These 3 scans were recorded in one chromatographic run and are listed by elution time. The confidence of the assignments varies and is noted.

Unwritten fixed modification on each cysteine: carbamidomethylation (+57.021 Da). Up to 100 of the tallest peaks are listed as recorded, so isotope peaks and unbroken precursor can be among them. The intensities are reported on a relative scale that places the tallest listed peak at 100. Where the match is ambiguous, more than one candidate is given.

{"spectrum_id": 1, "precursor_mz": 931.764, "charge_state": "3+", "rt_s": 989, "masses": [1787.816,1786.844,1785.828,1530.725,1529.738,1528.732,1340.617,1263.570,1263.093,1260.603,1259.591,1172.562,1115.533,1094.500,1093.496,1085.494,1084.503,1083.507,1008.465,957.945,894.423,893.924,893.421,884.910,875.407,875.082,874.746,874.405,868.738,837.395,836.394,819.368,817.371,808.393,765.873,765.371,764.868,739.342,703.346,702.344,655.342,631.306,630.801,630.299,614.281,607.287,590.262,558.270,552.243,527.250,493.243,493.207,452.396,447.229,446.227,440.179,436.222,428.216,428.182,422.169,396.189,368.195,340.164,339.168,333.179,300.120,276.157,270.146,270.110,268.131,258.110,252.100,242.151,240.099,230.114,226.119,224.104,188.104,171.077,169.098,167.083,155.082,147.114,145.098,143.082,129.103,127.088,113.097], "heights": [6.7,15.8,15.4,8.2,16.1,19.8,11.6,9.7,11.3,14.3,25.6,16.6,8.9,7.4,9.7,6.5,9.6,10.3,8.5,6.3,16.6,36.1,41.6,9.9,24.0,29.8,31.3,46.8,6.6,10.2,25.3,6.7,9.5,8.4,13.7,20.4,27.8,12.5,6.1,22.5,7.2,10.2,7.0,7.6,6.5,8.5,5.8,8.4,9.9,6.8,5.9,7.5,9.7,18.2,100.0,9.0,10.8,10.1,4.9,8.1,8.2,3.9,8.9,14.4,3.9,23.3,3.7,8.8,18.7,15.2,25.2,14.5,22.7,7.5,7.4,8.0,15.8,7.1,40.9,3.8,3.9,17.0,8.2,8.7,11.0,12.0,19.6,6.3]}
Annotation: 127.09 [internal GP-CO] | 129.10 [y1-H2O+] | 143.08 [internal P[+15.9949]G-CO] | 147.11 [y1+] | 155.08 [internal GP] | 169.10 [internal PA] | 171.08 [internal P[+15.9949]G] | 226.12 [internal GPA] | 230.11 [internal TGA] | 240.10 [internal P[+15.9949]GS-H2O] | 242.15 [internal P[+15.9949]K] | 252.10 [b3-H2O+] | 258.11 [internal P[+15.9949]GS] | 268.13 [internal GPP[+15.9949]] | 270.11 [b3+] | 270.15 [internal P[+15.9949]GV] | 276.16 [y2+] | 300.12 [internal P[+15.9949]GE] | 333.18 [y3+] | 339.17 [internal P[+15.9949]GPA] | 340.16 [internal PAGN] | 396.19 [internal P[+15.9949]GPAG] | 422.17 [b5-H2O+] | 428.18 [internal QP[+15.9949]GE] | 428.22 [y4-H2O+] | 436.22 [internal PP[+15.9949]GPA] | 440.18 [b5+] | 446.23 [y4+] | 447.23 [y4+ iso1] | 493.24 [internal PP[+15.9949]GPAG] | 527.25 [internal P[+15.9949]GSP[+15.9949]GV] | 558.27 [y11++] | 590.26 [b7-H2O+] | 614.28 [y6-NH3+] | 630.30 [y13++] | 630.80 [y13++ iso1] | 631.31 [y6+] | 702.34 [y7+] | 703.35 [y7+ iso1] | 764.87 [y16++] | 765.37 [y16++ iso1] | 765.87 [y16++ iso2] | 808.39 [y17++] | 817.37 [y8+] | 874.41 [y29+++] | 874.75 [y29+++ iso1] | 875.08 [y29+++ iso2] | 884.91 [y19-NH3++] | 893.42 [y19++] | 893.92 [y19++ iso1] | 894.42 [y19++ iso2] | 1093.50 [y24++] | 1115.53 [y11+] | 1172.56 [y12+] | 1259.59 [y13+] | 1260.60 [y13+ iso1] | 1528.73 [y16+] | 1529.74 [y16+ iso1] | 1785.83 [y19+] | 1786.84 [y19+ iso1]
ID: DGPP[+15.9949]GPAGNTGAP[+15.9949]GSP[+15.9949]GVSGP[+15.9949]KGDAGQP[+15.9949]GEK, probability 75%

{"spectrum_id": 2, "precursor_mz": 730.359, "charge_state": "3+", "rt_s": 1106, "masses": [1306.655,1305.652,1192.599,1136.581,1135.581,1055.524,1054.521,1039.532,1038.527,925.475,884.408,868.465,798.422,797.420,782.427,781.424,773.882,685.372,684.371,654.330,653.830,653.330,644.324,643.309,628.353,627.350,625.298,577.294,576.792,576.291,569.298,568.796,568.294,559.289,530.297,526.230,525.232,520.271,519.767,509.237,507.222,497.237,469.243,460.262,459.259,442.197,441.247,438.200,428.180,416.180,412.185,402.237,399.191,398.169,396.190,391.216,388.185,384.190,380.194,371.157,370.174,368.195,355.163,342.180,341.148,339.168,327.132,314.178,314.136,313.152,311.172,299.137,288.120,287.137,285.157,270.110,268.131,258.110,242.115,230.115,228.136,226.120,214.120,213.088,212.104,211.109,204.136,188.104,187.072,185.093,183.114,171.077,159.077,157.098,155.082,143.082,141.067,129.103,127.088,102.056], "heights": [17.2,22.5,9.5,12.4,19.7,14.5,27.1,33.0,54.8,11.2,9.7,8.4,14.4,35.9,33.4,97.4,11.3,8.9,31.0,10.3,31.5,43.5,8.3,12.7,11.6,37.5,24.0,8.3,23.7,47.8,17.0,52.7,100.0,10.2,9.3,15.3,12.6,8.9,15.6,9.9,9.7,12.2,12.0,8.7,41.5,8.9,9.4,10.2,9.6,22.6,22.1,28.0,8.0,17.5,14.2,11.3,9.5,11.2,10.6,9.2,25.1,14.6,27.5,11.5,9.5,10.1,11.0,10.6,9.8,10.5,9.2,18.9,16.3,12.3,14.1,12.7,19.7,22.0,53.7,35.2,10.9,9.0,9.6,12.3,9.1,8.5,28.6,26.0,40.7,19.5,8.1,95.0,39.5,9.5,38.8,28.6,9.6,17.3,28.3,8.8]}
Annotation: 102.06 [immonium E] | 127.09 [internal GP-CO] | 129.10 [y1-H2O+] | 143.08 [internal P[+15.9949]G-CO] | 155.08 [internal GP] | 157.10 [internal VG] | 159.08 [a2+] | 171.08 [internal P[+15.9949]G] | 183.11 [internal PP[+15.9949]-CO] | 185.09 [internal AP[+15.9949]] | 187.07 [b2+] | 204.14 [y2+] | 211.11 [internal PP[+15.9949]] | 212.10 [internal TGA-H2O] | 226.12 [internal GPA] | 228.14 [internal GAV] | 230.12 [internal TGA] | 242.12 [internal GAP[+15.9949]] | 258.11 [internal P[+15.9949]GS] | 268.13 [internal P[+15.9949]GP] | 270.11 [b3-H2O+] | 285.16 [internal GAVG] | 288.12 [b3+] | 299.14 [internal GAP[+15.9949]G] | 313.15 [internal AP[+15.9949]GA] | 314.18 [y7++] | 327.13 [b4-H2O+] | 339.17 [internal AP[+15.9949]GP] | 355.16 [internal P[+15.9949]GAP[+15.9949]] | 380.19 [internal PGPAG] | 388.19 [a5+] | 391.22 [y9++] | 398.17 [b5-H2O+] | 402.24 [y4+] | 412.19 [internal P[+15.9949]GAP[+15.9949]G] | 416.18 [b5+] | 438.20 [internal P[+15.9949]GPP[+15.9949]G] | 441.25 [y5-H2O+] | 459.26 [y5+] | 460.26 [y5+ iso1] | 497.24 [b6-H2O+] | 509.24 [internal P[+15.9949]GAP[+15.9949]GP] | 519.77 [y12++] | 520.27 [y12++ iso1] | 525.23 [internal P[+15.9949]GPP[+15.9949]GS] | 530.30 [y6+] | 559.29 [y13-H2O++] | 568.29 [y13++] | 568.80 [y13++ iso1] | 569.30 [y13++ iso2] | 625.30 [b8-H2O+] | 627.35 [y7+] | 628.35 [y7+ iso1] | 643.31 [b8+] | 644.32 [y15-H2O++] | 653.33 [y15++] | 653.83 [y15++ iso1] | 654.33 [y15++ iso2] | 684.37 [y8+] | 685.37 [y8+ iso1] | 773.88 [y18++] | 781.42 [y9+] | 782.43 [y9+ iso1] | 868.47 [y10+] | 884.41 [b11+] | 925.48 [y11+] | 1038.53 [y12+] | 1039.53 [y12+ iso1] | 1135.58 [y13+] | 1136.58 [y13+ iso1] | 1192.60 [y14+] | 1305.65 [y15+] | 1306.66 [y15+ iso1]
ID: GETGAVGAP[+15.9949]GAP[+15.9949]GPP[+15.9949]GSPGPAGPTGK, probability 75%

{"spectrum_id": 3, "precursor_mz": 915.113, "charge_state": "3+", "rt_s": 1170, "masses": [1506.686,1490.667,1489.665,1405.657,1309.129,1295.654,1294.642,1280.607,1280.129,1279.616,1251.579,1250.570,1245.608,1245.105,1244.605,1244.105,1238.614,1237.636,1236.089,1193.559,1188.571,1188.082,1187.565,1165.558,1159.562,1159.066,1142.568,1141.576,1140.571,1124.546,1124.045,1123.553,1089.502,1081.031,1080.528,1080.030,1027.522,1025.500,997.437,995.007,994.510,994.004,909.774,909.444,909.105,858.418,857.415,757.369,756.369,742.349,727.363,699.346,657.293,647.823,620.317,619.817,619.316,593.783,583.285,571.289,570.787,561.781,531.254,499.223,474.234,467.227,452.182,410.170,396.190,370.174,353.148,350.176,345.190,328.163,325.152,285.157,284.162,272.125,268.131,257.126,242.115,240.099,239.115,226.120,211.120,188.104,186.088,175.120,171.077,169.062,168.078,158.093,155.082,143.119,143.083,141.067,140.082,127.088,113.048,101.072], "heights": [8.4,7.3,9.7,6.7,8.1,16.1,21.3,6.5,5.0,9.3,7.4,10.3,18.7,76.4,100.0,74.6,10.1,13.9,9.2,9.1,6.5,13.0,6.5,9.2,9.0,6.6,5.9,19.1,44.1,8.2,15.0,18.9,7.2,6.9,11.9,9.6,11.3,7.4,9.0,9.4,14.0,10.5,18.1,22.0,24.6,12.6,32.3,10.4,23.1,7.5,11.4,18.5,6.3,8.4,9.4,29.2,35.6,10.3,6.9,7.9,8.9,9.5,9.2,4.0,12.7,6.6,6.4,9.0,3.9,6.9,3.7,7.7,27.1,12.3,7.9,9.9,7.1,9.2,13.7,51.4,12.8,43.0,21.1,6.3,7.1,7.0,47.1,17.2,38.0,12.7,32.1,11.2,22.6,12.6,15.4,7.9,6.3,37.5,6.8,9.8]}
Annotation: 101.07 [a1+] | 127.09 [internal GP-CO] | 143.08 [internal P[+15.9949]G-CO] | 155.08 [internal GP] | 158.09 [a2+] | 168.08 [b2-H2O+] | 169.06 [b2-NH3+] | 171.08 [internal P[+15.9949]G] | 175.12 [y1+] | 186.09 [b2+] | 226.12 [internal GPA] | 239.12 [b3-H2O+] | 240.10 [b3-NH3+] | 242.12 [internal GAP[+15.9949]] | 257.13 [b3+] | 268.13 [internal GPP[+15.9949]] | 284.16 [internal P[+15.9949]GL] | 325.15 [internal GPP[+15.9949]G] | 328.16 [y3-NH3+] | 345.19 [y3+] | 350.18 [y7++] | 353.15 [b4-NH3+] | 370.17 [b4+] | 410.17 [b5-NH3+] | 474.23 [y4+] | 531.25 [y5+] | 561.78 [y12-H2O++] | 570.79 [y12++] | 571.29 [y12++ iso1] | 619.32 [y13++] | 619.82 [y13++ iso1] | 620.32 [y13++ iso2] | 647.82 [y14++] | 699.35 [y7+] | 756.37 [y8+] | 757.37 [y8+ iso1] | 857.42 [y9+] | 858.42 [y9+ iso1] | 909.11 [p-H2O+++] | 909.44 [p-H2O+++ iso1] | 909.77 [p-H2O+++ iso2] | 994.00 [y21++] | 994.51 [y21++ iso1] | 995.01 [y21++ iso2] | 1027.52 [y11+] | 1080.03 [y23++] | 1080.53 [y23++ iso1] | 1081.03 [y23++ iso2] | 1123.55 [y24++] | 1124.05 [y24++ iso1] | 1124.55 [y24++ iso2] | 1140.57 [y12+] | 1141.58 [y12+ iso1] | 1159.07 [y25++] | 1159.56 [y25++ iso1] | 1187.57 [y26++] | 1237.64 [y13+] | 1244.11 [y27++] | 1244.61 [y27++ iso1] | 1245.11 [y27++ iso2] | 1245.61 [y27++ iso3] | 1279.62 [y28++] | 1294.64 [y14+] | 1295.65 [y14+ iso1] | 1489.67 [b17-NH3+] | 1490.67 [b17-NH3+ iso1] | 1506.69 [b17+]
ID: QGAP[+15.9949]GASGDRGPP[+15.9949]GP[+15.9949]VGPP[+15.9949]GLTGPAGEP[+15.9949]GR, probability 35%; alternatively QGAP[+15.9949]GASGDRGP[+15.9949]P[+15.9949]GPVGPP[+15.9949]GLTGPAGEP[+15.9949]GR, probability 35%

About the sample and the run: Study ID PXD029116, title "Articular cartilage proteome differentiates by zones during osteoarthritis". The sample under study is from Homo sapiens. Sample details: material: articular cartilage; extract: middle zone. The proteins had been digested by trypsin. What were the spectra measured on? Q Exactive.